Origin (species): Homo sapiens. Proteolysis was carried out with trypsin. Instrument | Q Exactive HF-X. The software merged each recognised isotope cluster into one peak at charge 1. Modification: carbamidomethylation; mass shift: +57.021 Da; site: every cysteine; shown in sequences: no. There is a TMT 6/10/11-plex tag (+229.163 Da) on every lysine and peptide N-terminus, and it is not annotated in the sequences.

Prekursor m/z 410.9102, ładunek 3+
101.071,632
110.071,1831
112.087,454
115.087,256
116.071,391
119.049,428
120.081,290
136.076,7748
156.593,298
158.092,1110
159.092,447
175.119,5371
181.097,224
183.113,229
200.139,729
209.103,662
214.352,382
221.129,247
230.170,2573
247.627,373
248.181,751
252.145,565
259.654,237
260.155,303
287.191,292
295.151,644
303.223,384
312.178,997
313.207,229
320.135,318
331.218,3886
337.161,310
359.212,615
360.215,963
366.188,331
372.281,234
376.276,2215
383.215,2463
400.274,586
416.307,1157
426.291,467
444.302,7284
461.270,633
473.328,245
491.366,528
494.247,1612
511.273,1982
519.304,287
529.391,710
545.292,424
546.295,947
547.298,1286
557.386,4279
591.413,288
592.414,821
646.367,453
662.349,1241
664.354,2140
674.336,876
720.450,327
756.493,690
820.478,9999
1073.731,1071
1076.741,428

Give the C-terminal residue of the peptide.
Residue: arginine (R).

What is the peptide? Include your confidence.
TLLYQAHR [99%]

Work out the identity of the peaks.
101.071: imm Q, 110.071: imm H, 112.087: imm R-NH3, 136.076: imm Y, 156.593: y2++, 158.092: y1-NH3, 175.119: y1, 209.103: int AH, 230.170: tag ion, 247.627: y4-NH3++, 295.151: y2-NH3, 303.223: a1, 312.178: y2, 331.218: b1, 337.161: int QAH, 366.188: y3-NH3, 383.215: y3, 416.307: a2, 426.291: b2-H2O, 444.302: b2, 494.247: y4-NH3, 511.273: y4, 529.391: a3, 557.386: b3, 674.336: y5, 720.450: b4

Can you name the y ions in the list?
y1, y2, y3, y4 and y5.